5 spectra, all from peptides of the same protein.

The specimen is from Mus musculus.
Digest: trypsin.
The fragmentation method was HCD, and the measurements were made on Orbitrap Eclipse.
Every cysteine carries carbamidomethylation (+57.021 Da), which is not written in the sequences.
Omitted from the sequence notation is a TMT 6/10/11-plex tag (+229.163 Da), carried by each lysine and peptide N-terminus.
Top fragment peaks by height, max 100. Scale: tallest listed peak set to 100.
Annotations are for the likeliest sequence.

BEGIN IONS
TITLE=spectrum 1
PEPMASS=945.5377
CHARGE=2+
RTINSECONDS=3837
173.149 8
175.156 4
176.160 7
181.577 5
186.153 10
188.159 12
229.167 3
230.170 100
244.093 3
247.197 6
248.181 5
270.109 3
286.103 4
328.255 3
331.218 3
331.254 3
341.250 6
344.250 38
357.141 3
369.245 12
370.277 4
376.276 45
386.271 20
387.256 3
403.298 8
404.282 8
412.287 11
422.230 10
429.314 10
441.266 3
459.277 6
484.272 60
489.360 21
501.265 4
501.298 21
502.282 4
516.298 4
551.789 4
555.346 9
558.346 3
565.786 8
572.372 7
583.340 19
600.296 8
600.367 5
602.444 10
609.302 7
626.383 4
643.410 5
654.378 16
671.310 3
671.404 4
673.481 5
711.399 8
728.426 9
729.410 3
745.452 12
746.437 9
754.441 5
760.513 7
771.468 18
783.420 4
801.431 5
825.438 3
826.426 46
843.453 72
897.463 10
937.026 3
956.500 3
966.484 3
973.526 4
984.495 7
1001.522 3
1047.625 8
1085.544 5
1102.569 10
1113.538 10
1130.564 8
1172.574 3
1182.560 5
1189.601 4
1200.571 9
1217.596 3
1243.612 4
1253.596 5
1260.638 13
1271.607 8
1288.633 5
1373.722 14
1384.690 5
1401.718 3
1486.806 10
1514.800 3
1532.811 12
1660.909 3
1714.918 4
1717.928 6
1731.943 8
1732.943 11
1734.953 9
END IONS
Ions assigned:
y1 +K: 376.28
y2 +L: 489.36
y3 +L: 602.44
y4 +A: 673.48
y5 +S: 760.51
y8 +ASE: 1047.63
b1 +R: 386.27
b2 +D: 501.30
b3 +V: 600.37
b4 +A: 671.40
b5 +G: 728.43
b6 +D: 843.45
b8 +AS: 1001.52
b8^2+: 501.27
b9 +E: 1130.56
b9^2+: 565.79
b10 +S: 1217.60
b10^2+: 609.30
b11 +A: 1288.63
b12 +L: 1401.72
b13 +L: 1514.80
y13-H2O: 1486.81
b2-NH3: 484.27
b3-NH3: 583.34
b4-NH3: 654.38
b5-NH3: 711.40
b6-H2O: 825.44
b6-NH3: 826.43
b7-NH3: 897.46
b8-NH3: 984.50
b9-NH3: 1113.54
b10-NH3: 1200.57
b10-H2O^2+: 600.30
b11-NH3: 1271.61
b12-NH3: 1384.69
a3: 572.37
a4: 643.41
a8: 973.53
a9: 1102.57
a10: 1189.60
a11: 1260.64
a12: 1373.72
p-NH3^2+: 937.03
int AGD: 244.09
whole tag: 230.17
Best candidate: RDVAGDASESALLK, near certain

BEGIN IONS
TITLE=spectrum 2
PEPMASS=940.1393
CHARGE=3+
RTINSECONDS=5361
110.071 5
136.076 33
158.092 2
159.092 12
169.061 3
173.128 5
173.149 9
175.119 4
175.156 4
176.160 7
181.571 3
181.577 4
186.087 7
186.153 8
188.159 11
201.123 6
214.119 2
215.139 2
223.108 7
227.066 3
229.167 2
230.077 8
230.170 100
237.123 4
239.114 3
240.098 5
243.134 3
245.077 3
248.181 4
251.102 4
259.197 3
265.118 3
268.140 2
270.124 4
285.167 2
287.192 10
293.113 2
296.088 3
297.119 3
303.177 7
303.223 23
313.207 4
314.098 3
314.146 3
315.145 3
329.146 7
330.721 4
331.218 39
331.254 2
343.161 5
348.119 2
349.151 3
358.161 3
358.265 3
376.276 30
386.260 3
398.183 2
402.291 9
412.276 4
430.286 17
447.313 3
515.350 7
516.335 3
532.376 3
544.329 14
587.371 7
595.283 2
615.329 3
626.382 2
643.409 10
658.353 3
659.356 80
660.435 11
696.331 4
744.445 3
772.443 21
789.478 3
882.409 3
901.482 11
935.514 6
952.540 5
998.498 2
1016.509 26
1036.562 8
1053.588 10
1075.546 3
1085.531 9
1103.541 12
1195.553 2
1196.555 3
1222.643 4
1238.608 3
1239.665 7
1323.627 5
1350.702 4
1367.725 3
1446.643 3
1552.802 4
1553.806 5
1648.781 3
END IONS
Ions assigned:
y1 +K: 376.28
y2 +R: 532.38
y3 +Q: 660.44
y3^2+: 330.72
y4 +E: 789.48
y5 +Y: 952.54
y6 +T: 1053.59
y7 +W: 1239.67
y8 +Q: 1367.73
y10 +GQ: 1552.80
b1 +T: 331.22
b2 +V: 430.29
b3 +N: 544.33
b4 +D: 659.36
b5 +L: 772.44
b6 +E: 901.48
b7 +D: 1016.51
b8 +S: 1103.54
b10 +YG: 1323.63
y1-H2O: 358.27
y2-NH3: 515.35
y3-NH3: 643.41
y5-NH3: 935.51
y6-NH3: 1036.56
y7-NH3: 1222.64
y8-NH3: 1350.70
b2-H2O: 412.28
b7-H2O: 998.50
b8-H2O: 1085.53
a1: 303.22
a2: 402.29
a3: 516.34
a5: 744.45
a8: 1075.55
int GQ-CO: 158.09
int GQ: 186.09
int VN: 214.12
int LE-CO: 215.14
int SY-CO: 223.11
int ED-H2O: 227.07
int ND: 230.08
int TY-CO: 237.12
int LE: 243.13
int ED: 245.08
int SY: 251.10
int TY: 265.12
int QR: 285.17
int YE: 293.11
int GQQ: 314.15
int QW: 315.15
int VND: 329.15
int NDL: 343.16
int YGQ: 349.15
int DLE: 358.16
Y immonium: 136.08
W immonium: 159.09
whole tag: 230.17
y10 iso1: 1553.81
Best candidate: TVNDLEDSYGQQWTYEQRK, near certain

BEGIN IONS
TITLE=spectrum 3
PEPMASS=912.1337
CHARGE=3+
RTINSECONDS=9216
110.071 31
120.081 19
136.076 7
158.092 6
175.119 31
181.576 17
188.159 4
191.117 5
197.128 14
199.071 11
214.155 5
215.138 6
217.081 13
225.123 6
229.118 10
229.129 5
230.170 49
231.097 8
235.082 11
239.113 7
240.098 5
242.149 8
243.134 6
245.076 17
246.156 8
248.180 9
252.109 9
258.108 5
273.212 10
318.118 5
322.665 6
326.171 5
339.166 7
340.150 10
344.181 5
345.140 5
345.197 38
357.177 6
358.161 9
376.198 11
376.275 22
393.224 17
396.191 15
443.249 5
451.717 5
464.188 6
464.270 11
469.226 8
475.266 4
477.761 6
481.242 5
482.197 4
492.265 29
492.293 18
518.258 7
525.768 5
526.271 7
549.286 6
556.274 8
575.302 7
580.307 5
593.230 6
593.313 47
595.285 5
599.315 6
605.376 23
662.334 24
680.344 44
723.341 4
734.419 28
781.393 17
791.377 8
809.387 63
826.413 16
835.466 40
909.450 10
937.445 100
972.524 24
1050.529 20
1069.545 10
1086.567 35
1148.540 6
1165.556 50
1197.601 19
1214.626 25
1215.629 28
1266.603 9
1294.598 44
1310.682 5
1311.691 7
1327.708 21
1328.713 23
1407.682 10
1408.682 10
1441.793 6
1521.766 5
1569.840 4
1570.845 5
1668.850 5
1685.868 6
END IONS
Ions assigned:
y1 +R: 175.12
y2 +A: 246.16
y3 +F: 393.22
y4 +V: 492.29
y5 +I: 605.38
y6 +E: 734.42
y7 +T: 835.47
y8 +H: 972.52
y9 +N: 1086.57
y10 +Q: 1214.63
y11 +L: 1327.71
y13 +EI: 1569.84
b1 +D: 345.20
b2 +F: 492.27
b3 +T: 593.31
b4 +S: 680.34
b5 +E: 809.39
b6 +Q: 937.45
b7 +I: 1050.53
b8 +D: 1165.56
b9 +E: 1294.60
b10 +I: 1407.68
y1-NH3: 158.09
y2-NH3: 229.13
y3-NH3: 376.20
y4-NH3: 475.27
y8-H2O^2+: 477.76
y9-NH3: 1069.55
y10-NH3: 1197.60
y11-NH3: 1310.68
b3-H2O: 575.30
b4-H2O: 662.33
b5-H2O: 791.38
a2: 464.27
a5: 781.39
a6: 909.45
a9: 1266.60
int SE-H2O: 199.07
int QI-CO: 214.16
int EI-CO: 215.14
int SE: 217.08
int EI-H2O: 225.12
int ID: 229.12
int TE: 231.10
int HT: 239.11
int EQ-H2O: 240.10
int QI: 242.15
int EI: 243.13
int DE: 245.08
int NH: 252.11
int EQ: 258.11
int TEI-H2O: 326.17
int IDE-H2O: 340.15
int TEI: 344.18
int SEQ: 345.14
int QID: 357.18
int IDE: 358.16
int TEIV: 443.25
int HTEI: 481.24
int NHTE: 482.20
H immonium: 110.07
F immonium: 120.08
whole tag: 230.17
y10 iso1: 1215.63
y11-NH3 iso1: 1311.69
y11 iso1: 1328.71
b10 iso1: 1408.68
y13 iso1: 1570.85
Best candidate: DFTSEQIDEILQNHTEIVFAR, near certain

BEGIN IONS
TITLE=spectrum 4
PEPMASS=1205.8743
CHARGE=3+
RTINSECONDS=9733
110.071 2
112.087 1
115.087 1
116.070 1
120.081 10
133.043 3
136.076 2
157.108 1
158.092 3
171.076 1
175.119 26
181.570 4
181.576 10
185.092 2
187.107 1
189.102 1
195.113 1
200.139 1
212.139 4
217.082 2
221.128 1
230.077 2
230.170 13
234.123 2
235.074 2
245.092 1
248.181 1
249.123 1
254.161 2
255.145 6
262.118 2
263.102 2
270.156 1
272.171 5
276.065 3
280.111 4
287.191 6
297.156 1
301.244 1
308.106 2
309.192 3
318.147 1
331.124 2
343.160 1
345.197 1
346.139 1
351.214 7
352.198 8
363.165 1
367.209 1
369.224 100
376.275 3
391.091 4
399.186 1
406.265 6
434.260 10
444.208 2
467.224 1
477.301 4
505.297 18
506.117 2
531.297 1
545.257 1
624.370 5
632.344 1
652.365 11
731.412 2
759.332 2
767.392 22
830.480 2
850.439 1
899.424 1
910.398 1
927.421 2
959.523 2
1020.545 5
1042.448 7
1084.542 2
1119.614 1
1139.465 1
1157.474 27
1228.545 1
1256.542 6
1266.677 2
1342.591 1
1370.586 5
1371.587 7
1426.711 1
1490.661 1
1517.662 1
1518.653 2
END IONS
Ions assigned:
y1 +R: 175.12
y2 +P: 272.17
y3 +P: 369.22
b1 +G: 287.19
b2 +F: 434.26
b3 +A: 505.30
b4 +F: 652.37
b5 +D: 767.39
b6 +C: 927.42
b7 +D: 1042.45
b8 +D: 1157.47
b9 +V: 1256.54
b10 +N: 1370.59
b11 +F: 1517.66
y1-H2O: 157.11
y1-NH3: 158.09
y2-H2O: 254.16
y2-NH3: 255.15
y3-H2O: 351.21
y3-NH3: 352.20
y4-NH3: 467.22
y10-CH4SO: 1084.54
b8-H2O: 1139.47
a2: 406.27
a3: 477.30
a4: 624.37
a6: 899.42
a9: 1228.55
a10: 1342.59
int PP: 195.11
int TD: 217.08
int FT-CO: 221.13
int DN: 230.08
int NF-CO: 234.12
int M(+15.99)S: 235.07
int FT: 249.12
int NF: 262.12
int FD: 263.10
int DC: 276.07
int CF-CO: 280.11
int CF: 308.11
int GLM(+15.99): 318.15
int TDN: 331.12
int DNL: 343.16
int NFT: 363.17
int DCD: 391.09
int TDNL: 444.21
int DCDD: 506.12
R-NH3 immonium: 112.09
F immonium: 120.08
C(cam) immonium: 133.04
whole tag: 230.17
b10 iso1: 1371.59
b11 iso1: 1518.65
Best candidate: GFAFDCDDVNFTTDNLCFVGLM(+15.99)SM(+15.99)IDPPR, near certain

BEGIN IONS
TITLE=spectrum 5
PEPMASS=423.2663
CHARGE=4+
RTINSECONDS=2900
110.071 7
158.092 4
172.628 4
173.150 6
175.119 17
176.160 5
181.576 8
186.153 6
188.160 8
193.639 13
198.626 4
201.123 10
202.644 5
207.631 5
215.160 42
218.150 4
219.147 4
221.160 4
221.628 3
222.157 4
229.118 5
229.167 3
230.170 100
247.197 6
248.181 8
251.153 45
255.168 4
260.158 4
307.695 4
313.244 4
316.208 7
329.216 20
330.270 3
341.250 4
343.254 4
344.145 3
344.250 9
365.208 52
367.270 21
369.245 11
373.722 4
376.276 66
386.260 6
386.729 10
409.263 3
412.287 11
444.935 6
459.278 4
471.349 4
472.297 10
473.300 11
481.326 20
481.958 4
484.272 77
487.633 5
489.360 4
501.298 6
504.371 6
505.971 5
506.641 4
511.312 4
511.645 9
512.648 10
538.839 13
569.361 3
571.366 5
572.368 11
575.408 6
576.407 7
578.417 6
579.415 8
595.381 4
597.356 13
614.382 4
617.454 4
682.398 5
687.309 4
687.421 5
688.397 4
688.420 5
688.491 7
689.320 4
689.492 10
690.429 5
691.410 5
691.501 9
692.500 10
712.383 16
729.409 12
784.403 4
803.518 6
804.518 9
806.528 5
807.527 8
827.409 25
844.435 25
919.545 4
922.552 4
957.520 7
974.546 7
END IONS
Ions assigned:
y1 +K: 376.28
y2^2+ +K: 367.27
y4^2+ +DL: 481.33
y5^2+ +D: 538.84
y6^2+ +L: 595.38
b1^2+ +R: 193.64
b2 +D: 501.30
b2^2+: 251.15
b3 +L: 614.38
b3^2+: 307.70
b4 +D: 729.41
b4^2+: 365.21
b5 +D: 844.44
b6 +L: 957.52
b2-NH3: 484.27
b3-NH3: 597.36
b4-NH3: 712.38
b5-NH3: 827.41
a2: 473.30
int DL-CO: 201.12
int DL: 229.12
int DLD: 344.15
int LK: 471.35
whole tag: 230.17
Best candidate: RDLDDLKK, near certain

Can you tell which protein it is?
Sodium/potassium-transporting ATPase subunit alpha-3 (Atp1a3, Q6PIC6).

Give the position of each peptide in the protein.
RDLDDLKK (20-27), RDVAGDASESALLK (435-448), GFAFDCDDVNFTTDNLCFVGLMSMIDPPR (558-586), DFTSEQIDEILQNHTEIVFAR (662-682), TVNDLEDSYGQQWTYEQRK (884-902).

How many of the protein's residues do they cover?
Residues covered: 91; residues in the protein: 1013; coverage: 9%.